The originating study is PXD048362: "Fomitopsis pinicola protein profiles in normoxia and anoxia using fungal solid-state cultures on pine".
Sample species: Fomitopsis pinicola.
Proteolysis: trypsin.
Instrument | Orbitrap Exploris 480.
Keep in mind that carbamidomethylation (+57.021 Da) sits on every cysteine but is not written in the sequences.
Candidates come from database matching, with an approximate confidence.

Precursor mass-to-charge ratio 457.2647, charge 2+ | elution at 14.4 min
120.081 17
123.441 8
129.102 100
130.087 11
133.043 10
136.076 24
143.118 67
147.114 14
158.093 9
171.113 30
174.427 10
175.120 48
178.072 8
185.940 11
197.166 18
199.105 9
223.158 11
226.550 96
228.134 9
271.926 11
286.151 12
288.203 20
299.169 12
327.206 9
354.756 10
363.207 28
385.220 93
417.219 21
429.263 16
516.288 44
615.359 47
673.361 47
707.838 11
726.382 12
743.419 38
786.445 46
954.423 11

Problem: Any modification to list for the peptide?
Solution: No modification to report.

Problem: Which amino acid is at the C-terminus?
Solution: Arginine, R.

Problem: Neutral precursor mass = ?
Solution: With 1.00728 as the proton mass, (m/z − 1.00728) × 2 = 912.515 Da.

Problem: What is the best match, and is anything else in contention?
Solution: {"AVQVVQNR": 0.98}

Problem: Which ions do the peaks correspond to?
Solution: {"a2": 143.12, "y1-NH3": 158.09, "b2": 171.11, "y1": 175.12, "b3": 299.17, "VQV internal": 327.21, "y3": 417.22, "y4": 516.29, "y5": 615.36, "y6": 743.42}

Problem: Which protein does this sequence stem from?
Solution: Aldo/keto reductase (DAEQUDRAFT_699954, A0A165KSV7, Daedalea quercina), residues 165 to 172.

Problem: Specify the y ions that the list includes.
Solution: y1, y3, y4, y5 and y6.

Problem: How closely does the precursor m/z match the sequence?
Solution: The calculated m/z equals 457.2643; accordingly, the error equals +0.8 ppm.